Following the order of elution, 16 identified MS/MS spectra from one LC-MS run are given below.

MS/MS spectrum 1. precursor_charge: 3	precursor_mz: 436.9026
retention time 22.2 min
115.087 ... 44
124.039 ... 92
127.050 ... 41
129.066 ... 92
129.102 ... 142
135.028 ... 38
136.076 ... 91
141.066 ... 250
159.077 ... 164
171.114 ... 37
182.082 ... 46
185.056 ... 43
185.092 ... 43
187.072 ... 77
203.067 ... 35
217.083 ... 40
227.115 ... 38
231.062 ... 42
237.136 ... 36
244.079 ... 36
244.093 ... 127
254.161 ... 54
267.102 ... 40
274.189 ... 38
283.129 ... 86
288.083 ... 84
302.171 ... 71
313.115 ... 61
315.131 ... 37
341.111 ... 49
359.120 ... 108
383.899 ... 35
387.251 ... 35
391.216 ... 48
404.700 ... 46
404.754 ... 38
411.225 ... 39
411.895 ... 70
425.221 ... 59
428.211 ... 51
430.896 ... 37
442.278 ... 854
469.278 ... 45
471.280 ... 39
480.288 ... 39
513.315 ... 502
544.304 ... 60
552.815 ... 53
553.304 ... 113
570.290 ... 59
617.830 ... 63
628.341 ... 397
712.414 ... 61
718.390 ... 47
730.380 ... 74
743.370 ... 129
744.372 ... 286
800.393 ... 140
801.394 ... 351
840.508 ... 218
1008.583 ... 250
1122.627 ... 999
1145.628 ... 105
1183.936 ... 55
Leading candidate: GENAERLKKTY - 0.99
Molecular formula: C56H93N17O19; Species: Homo sapiens; Stretches of unproven order: G1-E2, R6-K8
Assigned peaks: 136.08: imm(Y), 159.08: a(2), 182.08: y(1), 187.07: b(2), 283.13: y(2), 315.13: internal-ENA, 404.75: y(6)^2+, 411.23: y(3), 430.90: p-18^3+, 469.28: y(7)^2+, 552.82: y(9)-18^2+, 553.30: y(9)-17^2+, 617.83: y(10)-17^2+, 1008.58: y(8), 1122.63: y(9)
Apparently also in the isolation window: AGDDAPRAV [z=2] - 129.07: b(2), 244.09: b(3), 359.12: b(4), 442.28: y(4), 513.32: y(5), 628.34: y(6), 743.37: y(7), 800.39: y(8)

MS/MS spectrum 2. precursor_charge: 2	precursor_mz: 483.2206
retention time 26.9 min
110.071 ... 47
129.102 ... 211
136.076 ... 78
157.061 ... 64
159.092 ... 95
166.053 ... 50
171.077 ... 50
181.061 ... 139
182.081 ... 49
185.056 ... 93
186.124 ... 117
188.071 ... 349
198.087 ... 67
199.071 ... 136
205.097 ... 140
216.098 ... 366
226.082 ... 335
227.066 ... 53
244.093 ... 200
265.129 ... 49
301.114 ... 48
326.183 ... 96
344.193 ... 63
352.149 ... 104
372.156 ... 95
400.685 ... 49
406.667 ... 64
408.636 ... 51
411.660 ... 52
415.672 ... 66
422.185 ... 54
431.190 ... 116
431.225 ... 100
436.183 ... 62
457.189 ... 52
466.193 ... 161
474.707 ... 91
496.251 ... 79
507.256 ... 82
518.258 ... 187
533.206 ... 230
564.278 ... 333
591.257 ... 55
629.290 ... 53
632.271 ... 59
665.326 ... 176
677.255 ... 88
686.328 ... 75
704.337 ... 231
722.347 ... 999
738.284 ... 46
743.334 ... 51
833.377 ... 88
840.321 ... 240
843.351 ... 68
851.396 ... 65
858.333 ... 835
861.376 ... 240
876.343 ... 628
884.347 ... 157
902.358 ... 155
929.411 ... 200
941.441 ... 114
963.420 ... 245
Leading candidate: NEGTGKSSW - 0.99
Molecular formula: C40H60N12O16; Stretches of unproven order: K6-S8
Assigned peaks: 159.09: imm(W), 205.10: y(1), 216.10: a(2), 226.08: b(2)-18, 227.07: b(2)-17, 244.09: b(2), 301.11: b(3), 344.19: internal-GTGK, 474.71: p-17^2+, 507.26: y(4), 564.28: y(5), 665.33: y(6), 704.34: y(7)-18, 722.35: y(7), 743.33: b(8)-18, 833.38: y(8)-18, 851.40: y(8)

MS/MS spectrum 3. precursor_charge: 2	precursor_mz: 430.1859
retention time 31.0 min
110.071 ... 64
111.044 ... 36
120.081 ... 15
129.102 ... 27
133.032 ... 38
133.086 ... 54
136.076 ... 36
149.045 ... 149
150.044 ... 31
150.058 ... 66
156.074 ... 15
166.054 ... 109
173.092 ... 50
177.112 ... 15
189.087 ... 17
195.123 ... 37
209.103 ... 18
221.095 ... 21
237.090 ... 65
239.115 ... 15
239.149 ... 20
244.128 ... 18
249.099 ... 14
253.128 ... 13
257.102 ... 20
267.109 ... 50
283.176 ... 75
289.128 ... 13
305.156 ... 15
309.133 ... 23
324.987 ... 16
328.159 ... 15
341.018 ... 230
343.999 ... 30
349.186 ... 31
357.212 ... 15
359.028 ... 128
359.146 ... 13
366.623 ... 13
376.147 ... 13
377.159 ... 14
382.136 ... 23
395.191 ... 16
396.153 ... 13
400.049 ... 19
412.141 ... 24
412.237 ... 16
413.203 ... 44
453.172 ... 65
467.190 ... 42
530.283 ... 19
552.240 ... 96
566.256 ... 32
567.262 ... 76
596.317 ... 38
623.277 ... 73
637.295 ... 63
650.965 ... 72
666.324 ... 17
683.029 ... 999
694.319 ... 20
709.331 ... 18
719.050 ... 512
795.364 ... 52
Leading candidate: HEDAVAAM(ox) - 0.90
Molecular formula: C34H54N10O14S; Stretches of unproven order: H1-E2
Assigned peaks: 110.07: imm(H), 166.05: y(1), 173.09: y(2)-64, 237.09: y(2), 239.12: a(2), 244.13: y(3)-64, 249.10: b(2)-18, 267.11: b(2), 382.14: b(3), 453.17: b(4), 552.24: b(5), 623.28: b(6), 666.32: a(7), 694.32: b(7)

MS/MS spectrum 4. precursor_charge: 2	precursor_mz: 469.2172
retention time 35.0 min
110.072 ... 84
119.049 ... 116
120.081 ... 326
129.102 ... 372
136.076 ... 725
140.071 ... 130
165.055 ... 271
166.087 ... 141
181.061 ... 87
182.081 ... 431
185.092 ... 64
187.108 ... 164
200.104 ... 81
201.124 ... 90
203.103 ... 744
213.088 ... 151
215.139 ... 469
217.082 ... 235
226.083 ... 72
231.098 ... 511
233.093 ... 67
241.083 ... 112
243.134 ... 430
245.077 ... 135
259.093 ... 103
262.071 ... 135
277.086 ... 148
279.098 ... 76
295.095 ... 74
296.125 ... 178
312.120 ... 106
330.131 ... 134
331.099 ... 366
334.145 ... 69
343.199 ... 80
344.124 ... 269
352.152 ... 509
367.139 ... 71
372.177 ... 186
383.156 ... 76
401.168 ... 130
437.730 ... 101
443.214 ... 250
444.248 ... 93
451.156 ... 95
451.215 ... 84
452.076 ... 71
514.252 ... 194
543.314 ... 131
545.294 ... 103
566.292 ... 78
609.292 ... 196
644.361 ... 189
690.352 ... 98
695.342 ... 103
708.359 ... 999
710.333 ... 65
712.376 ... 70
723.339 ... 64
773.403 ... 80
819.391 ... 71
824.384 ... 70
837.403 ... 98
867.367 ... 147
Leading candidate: IEEAAQNY - 0.99
Molecular formula: C40H60N10O16; Species: Homo sapiens; Stretches of unproven order: I1-E2
Assigned peaks: 136.08: imm(Y), 182.08: y(1), 215.14: a(2), 243.13: b(2), 279.10: y(2)-17, 296.13: y(2), 312.12: internal-EEA-18, 330.13: internal-EEA, 372.18: b(3), 401.17: internal-EEAA, 443.21: b(4), 514.25: b(5)

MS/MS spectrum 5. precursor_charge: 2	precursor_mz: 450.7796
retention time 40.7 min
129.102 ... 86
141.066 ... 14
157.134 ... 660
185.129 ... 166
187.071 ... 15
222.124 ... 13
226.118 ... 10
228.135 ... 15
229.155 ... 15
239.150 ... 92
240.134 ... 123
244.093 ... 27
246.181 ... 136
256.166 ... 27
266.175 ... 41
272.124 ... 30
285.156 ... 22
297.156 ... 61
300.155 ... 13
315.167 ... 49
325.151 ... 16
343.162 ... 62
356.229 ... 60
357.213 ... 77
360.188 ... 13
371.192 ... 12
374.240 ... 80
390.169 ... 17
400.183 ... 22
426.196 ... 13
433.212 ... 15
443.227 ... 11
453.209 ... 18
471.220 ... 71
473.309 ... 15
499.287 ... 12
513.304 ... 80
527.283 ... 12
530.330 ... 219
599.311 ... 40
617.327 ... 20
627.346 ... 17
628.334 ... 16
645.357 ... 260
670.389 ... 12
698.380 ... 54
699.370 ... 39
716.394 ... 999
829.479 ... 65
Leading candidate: KELGAKAAL - 0.90
Molecular formula: C40H73N11O12; Species: Homo sapiens; Stretches of unproven order: K1-L3, K6-L9
Assigned peaks: 240.13: b(2)-18, 473.31: y(5), 499.29: b(5), 513.30: y(6)-17, 530.33: y(6)
Apparently also in the isolation window: ALADGVQKV [z=2] - 185.13: b(2), 246.18: y(2), 256.17: b(3), 371.19: b(4), 374.24: y(3), 527.28: b(6), 645.36: y(6), 716.39: y(7), 829.48: y(8)

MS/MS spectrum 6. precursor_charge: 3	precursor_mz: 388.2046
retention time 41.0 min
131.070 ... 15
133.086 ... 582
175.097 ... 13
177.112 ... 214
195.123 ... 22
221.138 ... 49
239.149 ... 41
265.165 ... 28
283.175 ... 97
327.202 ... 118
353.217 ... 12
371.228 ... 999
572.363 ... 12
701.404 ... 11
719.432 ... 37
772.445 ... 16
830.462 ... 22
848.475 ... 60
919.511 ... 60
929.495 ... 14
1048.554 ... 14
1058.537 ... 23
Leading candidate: NEAELRRQF - 0.90
Molecular formula: C49H79N17O16; Species: Homo sapiens; Stretches of unproven order: L5-F9
Assigned peaks: 719.43: y(5), 830.46: y(6)-18, 848.48: y(6), 919.51: y(7), 1048.55: y(8)

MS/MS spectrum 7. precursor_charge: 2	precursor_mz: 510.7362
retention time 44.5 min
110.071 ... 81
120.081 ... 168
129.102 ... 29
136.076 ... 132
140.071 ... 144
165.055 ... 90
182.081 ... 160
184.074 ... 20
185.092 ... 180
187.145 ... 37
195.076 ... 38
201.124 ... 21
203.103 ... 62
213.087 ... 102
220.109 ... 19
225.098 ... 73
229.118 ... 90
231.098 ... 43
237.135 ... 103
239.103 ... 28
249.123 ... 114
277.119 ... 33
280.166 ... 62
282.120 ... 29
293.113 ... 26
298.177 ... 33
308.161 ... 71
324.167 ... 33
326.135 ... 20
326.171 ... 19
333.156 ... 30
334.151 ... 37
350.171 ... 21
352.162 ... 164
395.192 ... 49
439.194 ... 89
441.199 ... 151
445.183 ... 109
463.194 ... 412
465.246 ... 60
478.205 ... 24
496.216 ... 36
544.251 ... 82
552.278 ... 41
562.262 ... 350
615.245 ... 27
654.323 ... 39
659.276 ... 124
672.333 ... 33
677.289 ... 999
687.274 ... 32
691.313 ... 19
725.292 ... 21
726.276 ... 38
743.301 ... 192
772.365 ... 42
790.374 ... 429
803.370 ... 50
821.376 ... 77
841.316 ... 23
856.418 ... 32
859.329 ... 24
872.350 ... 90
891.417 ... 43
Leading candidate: ETIDVHSGY - 0.99
Molecular formula: C44H65N11O17; Species: Homo sapiens; Stretches of unproven order: none
Assigned peaks: 110.07: imm(H), 136.08: imm(Y), 182.08: y(1), 201.12: internal-ID-28, 203.10: a(2), 213.09: b(2)-18, 225.10: internal-HS, 229.12: internal-ID, 231.10: b(2), 237.14: internal-VH, 239.10: y(2), 282.12: internal-HSG, 324.17: internal-VHS, 326.14: y(3), 326.17: b(3)-18, 352.16: internal-DVH, 439.19: internal-DVHS, 441.20: b(4)-18, 445.18: y(4)-18, 463.19: y(4), 465.25: internal-IDVH, 544.25: y(5)-18, 562.26: y(5), 659.28: y(6)-18, 677.29: y(6), 772.37: y(7)-18, 790.37: y(7), 821.38: b(8)-18, 891.42: y(8)

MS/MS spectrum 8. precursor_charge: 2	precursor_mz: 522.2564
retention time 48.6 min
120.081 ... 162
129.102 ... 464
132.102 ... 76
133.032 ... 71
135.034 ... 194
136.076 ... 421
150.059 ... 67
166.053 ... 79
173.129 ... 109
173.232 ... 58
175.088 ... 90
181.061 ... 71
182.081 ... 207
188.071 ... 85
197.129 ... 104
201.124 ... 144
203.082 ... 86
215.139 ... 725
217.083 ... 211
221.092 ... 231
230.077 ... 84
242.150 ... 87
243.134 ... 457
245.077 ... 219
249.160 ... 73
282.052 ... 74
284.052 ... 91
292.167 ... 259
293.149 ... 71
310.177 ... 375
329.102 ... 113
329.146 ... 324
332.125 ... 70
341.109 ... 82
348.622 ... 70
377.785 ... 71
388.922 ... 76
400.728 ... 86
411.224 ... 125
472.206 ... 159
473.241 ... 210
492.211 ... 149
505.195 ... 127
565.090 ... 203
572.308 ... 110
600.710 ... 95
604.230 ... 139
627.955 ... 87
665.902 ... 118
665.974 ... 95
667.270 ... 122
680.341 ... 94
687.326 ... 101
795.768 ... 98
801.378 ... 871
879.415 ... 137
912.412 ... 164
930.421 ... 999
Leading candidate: IENDVYKY - 0.99
Molecular formula: C48H70N10O16; Species: Homo sapiens; Stretches of unproven order: N3-D4
Assigned peaks: 136.08: imm(Y), 182.08: y(1), 215.14: a(2), 230.08: internal-ND, 243.13: b(2), 292.17: y(2)-18, 293.15: y(2)-17, 310.18: y(2), 329.15: internal-NDV, 472.21: b(4), 473.24: y(3), 492.21: internal-NDVY, 572.31: y(4), 801.38: y(6), 912.41: y(7)-18, 930.42: y(7)

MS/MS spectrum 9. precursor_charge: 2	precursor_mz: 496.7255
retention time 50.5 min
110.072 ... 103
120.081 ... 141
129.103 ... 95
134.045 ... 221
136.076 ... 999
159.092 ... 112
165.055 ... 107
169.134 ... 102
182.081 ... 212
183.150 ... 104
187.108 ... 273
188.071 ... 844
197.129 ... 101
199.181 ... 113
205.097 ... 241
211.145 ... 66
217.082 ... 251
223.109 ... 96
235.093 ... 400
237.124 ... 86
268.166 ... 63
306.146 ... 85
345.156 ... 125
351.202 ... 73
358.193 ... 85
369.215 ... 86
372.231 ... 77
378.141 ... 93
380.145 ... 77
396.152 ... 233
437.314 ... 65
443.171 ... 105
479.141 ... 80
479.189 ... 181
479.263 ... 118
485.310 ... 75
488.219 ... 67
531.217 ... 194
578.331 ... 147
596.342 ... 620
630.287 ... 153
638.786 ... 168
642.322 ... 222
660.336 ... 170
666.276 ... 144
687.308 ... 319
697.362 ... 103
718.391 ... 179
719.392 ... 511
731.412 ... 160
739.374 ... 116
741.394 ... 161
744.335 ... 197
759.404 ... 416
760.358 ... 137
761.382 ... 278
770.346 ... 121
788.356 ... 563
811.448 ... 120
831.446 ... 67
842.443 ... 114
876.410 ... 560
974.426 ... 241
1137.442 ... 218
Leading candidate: DSRGDVGTW - 0.99
Molecular formula: C41H61N13O16; Species: Homo sapiens; Stretches of unproven order: D1-D5
Assigned peaks: 159.09: imm(W), 205.10: y(1), 306.15: y(2), 345.16: y(3)-18, 488.22: p-17^2+, 531.22: b(5), 630.29: b(6), 687.31: b(7), 760.36: a(8), 770.35: b(8)-18, 788.36: b(8)

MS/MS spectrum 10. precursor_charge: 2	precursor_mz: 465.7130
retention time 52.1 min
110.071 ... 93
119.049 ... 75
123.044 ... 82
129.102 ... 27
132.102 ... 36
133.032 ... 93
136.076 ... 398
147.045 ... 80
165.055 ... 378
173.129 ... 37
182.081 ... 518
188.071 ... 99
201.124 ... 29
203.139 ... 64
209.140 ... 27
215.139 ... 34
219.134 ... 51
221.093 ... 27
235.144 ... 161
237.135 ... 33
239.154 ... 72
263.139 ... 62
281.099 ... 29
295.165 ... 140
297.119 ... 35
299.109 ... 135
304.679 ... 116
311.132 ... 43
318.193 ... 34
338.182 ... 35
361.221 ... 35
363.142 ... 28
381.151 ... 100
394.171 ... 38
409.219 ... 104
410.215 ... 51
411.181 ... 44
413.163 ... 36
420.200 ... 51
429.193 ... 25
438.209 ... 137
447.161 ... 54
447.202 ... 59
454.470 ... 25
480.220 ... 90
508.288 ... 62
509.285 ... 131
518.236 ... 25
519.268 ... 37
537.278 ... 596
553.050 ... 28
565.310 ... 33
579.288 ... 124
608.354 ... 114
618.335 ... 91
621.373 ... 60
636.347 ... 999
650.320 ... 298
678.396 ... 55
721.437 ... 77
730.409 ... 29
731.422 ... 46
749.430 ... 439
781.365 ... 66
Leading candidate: NEHVVAMM - 0.85
Molecular formula: C38H63N11O12S2; Species: Homo sapiens; Stretches of unproven order: N1-H3
Assigned peaks: 110.07: imm(H), 281.10: y(2), 363.14: b(3)-18, 381.15: b(3), 480.22: b(4), 579.29: b(5), 650.32: b(6), 781.37: b(7)

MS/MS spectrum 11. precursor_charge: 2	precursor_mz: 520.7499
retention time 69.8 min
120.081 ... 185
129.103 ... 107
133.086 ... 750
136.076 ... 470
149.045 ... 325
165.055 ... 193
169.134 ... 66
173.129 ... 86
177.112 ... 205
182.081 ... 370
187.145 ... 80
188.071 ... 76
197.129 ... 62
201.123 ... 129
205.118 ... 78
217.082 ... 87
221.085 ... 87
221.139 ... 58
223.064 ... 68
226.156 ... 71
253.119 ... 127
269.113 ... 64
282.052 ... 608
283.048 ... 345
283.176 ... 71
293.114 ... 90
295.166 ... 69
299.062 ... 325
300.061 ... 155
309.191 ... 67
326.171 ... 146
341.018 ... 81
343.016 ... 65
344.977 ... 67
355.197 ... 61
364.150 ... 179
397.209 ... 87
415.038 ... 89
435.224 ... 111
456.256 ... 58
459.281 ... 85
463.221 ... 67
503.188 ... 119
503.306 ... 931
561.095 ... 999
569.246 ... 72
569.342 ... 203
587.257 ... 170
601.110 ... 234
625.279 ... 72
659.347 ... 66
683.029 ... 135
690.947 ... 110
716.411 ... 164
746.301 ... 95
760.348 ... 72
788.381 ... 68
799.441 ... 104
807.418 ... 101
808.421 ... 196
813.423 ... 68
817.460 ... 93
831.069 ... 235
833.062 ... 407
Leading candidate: YEAVPVEAY - 0.90
Molecular formula: C49H69N9O16; Species: Homo sapiens; Stretches of unproven order: Y1-E2, P5-V6
Assigned peaks: 136.08: imm(Y), 182.08: y(1), 253.12: y(2), 293.11: b(2), 364.15: b(3), 435.22: a(4), 463.22: b(4), 659.35: b(6), 788.38: b(7)

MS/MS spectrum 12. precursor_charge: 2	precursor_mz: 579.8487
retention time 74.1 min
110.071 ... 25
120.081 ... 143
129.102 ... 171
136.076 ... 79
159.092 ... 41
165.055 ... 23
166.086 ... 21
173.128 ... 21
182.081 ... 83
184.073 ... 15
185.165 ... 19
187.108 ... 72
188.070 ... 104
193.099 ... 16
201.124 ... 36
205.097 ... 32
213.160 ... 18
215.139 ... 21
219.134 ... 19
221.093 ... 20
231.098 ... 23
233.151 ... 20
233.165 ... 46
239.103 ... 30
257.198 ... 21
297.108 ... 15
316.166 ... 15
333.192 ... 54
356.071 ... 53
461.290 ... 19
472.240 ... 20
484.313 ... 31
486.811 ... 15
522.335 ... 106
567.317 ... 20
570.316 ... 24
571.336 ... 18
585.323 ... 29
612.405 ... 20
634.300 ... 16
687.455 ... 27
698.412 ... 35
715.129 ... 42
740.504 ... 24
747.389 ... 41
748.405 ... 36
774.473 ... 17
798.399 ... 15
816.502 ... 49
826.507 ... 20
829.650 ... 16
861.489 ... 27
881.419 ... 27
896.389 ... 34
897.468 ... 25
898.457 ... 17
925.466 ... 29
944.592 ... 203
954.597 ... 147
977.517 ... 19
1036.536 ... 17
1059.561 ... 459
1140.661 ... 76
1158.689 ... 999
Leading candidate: DVKELIKKW - 0.99
Molecular formula: C55H91N13O14; Species: Homo sapiens; Stretches of unproven order: none
Assigned peaks: 159.09: imm(W), 187.11: a(2), 205.10: y(1), 316.17: y(2)-17, 333.19: y(2), 461.29: y(3), 472.24: b(4), 484.31: internal-KELI, 522.34: y(8)^2+, 567.32: b(5)-18, 571.34: p-17^2+, 585.32: b(5), 687.46: y(5), 698.41: b(6), 816.50: y(6), 826.51: b(7), 944.59: y(7), 954.60: b(8), 1158.69: p

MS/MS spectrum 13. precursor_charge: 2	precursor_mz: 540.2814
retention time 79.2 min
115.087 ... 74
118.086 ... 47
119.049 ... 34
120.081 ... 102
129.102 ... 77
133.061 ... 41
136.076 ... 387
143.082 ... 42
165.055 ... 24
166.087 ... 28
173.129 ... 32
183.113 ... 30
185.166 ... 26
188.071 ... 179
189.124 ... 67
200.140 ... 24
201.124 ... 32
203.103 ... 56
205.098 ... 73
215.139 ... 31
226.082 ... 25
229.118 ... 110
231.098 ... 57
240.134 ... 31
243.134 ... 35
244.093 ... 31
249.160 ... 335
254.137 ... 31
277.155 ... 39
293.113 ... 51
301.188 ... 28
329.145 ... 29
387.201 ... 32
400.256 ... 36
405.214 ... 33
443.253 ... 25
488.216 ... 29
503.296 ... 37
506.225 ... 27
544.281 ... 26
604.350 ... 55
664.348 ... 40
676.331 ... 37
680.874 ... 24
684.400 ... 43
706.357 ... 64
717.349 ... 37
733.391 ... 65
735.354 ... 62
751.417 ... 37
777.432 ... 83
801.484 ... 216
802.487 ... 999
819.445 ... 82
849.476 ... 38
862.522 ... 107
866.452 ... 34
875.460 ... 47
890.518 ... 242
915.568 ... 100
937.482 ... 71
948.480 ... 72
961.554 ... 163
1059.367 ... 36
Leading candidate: AAADFTAKVW - 0.90
Molecular formula: C51H74N12O14; Species: Homo sapiens; Stretches of unproven order: A7-V9
Assigned peaks: 115.09: a(2), 120.08: imm(F), 143.08: b(2), 205.10: y(1), 329.15: b(4), 503.30: y(4), 604.35: y(5), 733.39: y(6)-18, 751.42: y(6), 866.45: y(7), 875.46: b(9), 937.48: y(8)

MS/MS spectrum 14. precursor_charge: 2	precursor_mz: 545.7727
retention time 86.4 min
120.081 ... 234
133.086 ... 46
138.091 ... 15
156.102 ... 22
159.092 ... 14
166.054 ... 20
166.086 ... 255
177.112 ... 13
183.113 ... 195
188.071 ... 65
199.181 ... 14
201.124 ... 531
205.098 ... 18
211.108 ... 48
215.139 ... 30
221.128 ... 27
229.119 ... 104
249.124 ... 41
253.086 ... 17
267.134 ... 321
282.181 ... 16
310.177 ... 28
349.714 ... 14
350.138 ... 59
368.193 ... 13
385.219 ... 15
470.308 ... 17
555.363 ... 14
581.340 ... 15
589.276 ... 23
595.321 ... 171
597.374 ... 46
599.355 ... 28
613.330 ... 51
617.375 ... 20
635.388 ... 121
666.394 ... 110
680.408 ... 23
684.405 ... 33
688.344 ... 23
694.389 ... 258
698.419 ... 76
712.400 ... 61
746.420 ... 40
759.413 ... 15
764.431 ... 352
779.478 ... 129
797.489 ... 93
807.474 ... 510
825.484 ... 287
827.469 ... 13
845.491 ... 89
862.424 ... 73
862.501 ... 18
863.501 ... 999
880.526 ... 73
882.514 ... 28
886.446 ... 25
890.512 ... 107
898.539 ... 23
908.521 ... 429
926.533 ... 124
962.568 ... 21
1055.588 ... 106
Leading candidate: DLCTRVPTW - 0.90
Molecular formula: C48H75N13O14S; Species: Homo sapiens; Stretches of unproven order: D1-L2, T4-R5, P7-T8
Assigned peaks: 159.09: imm(W), 201.12: a(2), 205.10: y(1), 211.11: b(2)-18, 229.12: b(2), 589.28: b(5), 688.34: b(6), 759.41: y(6), 862.42: y(7), 886.45: b(8)
Apparently also in the isolation window: EVVERVLTF [z=2] - 166.09: y(1), 267.13: y(2), 613.33: b(5), 635.39: y(5), 712.40: b(6), 764.43: y(6), 825.48: b(7), 863.50: y(7), 926.53: b(8), 962.57: y(8)

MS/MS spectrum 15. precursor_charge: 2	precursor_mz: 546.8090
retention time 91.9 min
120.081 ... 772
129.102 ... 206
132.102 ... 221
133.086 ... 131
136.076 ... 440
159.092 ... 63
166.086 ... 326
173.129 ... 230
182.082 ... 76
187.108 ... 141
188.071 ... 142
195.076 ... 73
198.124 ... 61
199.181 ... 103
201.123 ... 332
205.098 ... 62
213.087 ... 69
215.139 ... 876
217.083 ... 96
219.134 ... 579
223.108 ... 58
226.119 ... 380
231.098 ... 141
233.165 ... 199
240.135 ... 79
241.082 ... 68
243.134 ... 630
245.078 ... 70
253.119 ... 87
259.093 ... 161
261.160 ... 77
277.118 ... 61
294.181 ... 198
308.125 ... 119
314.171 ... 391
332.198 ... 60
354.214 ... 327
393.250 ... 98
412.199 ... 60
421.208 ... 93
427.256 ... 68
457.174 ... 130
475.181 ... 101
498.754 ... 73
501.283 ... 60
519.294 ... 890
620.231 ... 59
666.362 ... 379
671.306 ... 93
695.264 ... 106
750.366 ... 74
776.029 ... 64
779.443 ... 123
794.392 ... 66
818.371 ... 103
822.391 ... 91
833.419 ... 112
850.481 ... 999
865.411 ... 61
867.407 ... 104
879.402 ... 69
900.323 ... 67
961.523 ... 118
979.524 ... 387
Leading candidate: IEALFPQKF - 0.99
Molecular formula: C54H81N11O13; Species: Homo sapiens; Stretches of unproven order: P6-Q7
Assigned peaks: 120.08: imm(F), 166.09: y(1), 198.12: internal-PQ-28, 215.14: a(2), 226.12: internal-PQ, 233.17: internal-LF-28, 243.13: b(2), 261.16: internal-LF, 294.18: y(2), 314.17: b(3), 332.20: internal-ALF, 354.21: internal-PQK, 427.26: b(4), 501.28: y(4)-18, 519.29: y(4), 666.36: y(5), 779.44: y(6), 850.48: y(7), 961.52: y(8)-18, 979.52: y(8)

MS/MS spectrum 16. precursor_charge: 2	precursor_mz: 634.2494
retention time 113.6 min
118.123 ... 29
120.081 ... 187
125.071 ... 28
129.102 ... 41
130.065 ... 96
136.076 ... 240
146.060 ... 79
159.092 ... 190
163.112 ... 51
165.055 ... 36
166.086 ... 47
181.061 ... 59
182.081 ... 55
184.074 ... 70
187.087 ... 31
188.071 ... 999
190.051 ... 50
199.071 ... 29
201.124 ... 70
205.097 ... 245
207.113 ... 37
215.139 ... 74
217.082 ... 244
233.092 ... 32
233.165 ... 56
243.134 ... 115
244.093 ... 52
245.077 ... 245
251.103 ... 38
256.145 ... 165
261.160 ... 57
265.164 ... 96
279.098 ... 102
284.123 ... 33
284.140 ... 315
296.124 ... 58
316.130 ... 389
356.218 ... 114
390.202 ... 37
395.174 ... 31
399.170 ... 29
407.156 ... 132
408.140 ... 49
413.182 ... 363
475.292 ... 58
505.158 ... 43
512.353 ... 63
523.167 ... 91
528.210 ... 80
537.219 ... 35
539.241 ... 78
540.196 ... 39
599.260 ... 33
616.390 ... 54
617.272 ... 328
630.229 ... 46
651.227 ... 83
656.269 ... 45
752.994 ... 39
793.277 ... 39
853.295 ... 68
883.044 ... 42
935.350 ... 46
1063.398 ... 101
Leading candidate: DEYDQPWEW - 0.99
Molecular formula: C59H70N12O20; Stretches of unproven order: D1-E2, P6-E8
Assigned peaks: 136.08: imm(Y), 159.09: imm(W), 187.09: y(1)-18, 205.10: y(1), 217.08: a(2), 245.08: b(2), 316.13: y(2)-18, 395.17: internal-PWE-18, 407.16: internal-YDQ, 408.14: b(3), 413.18: internal-PWE, 505.16: b(4)-18, 523.17: b(4), 599.26: y(4)-18, 617.27: y(4), 651.23: b(5), 1063.40: b(8)

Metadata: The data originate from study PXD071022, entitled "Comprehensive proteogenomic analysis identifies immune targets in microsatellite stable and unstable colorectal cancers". The sample was taken from Homo sapiens. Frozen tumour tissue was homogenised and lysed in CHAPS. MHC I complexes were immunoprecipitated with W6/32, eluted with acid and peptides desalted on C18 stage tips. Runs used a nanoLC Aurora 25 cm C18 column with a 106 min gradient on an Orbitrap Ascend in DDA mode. Recorded for this sample: material: primary tumor tissue (large intestine); clinical group: colorectal adenocarcinoma; extract: HLA class I peptides (W6/32 immunoprecipitation). No digest: the peptides were measured without adding a protease. Acquired on Orbitrap Ascend.